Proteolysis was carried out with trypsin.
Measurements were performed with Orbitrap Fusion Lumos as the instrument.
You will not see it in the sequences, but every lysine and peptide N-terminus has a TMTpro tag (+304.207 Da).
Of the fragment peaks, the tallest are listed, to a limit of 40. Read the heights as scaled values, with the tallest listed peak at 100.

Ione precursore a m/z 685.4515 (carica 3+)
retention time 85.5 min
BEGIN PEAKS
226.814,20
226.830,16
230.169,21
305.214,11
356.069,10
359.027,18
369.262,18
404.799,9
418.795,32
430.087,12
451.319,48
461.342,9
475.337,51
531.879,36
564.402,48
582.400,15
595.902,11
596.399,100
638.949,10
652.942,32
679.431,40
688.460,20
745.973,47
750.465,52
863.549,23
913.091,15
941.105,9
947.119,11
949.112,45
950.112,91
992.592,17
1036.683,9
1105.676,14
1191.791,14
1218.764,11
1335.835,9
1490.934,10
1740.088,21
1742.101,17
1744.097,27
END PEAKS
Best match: KVLLEIADLK (confidence 99%)
Modified residues: only the fixed ones
Formula: C77[13C]21H171N15[15N]6O24
Theoretical neutral mass: 2053.3332 Da
Explained intensity: 61%
Bonds covered: 9 of 9
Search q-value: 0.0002
Neutral mass: 2053.333 Da
Peaks accounted for:
451.319 → y1
564.402 → y2
679.431 → y3
750.465 → y4
863.549 → y5
992.592 → y6
1105.676 → y7
1218.764 → y8
369.262 → b1^2+
418.795 → b2^2+
475.337 → b3^2+
531.879 → b4^2+
1191.791 → b5
596.399 → b5^2+
652.942 → b6^2+
688.460 → b7^2+
1490.934 → b8
745.973 → b8^2+
305.214 → cleaved tag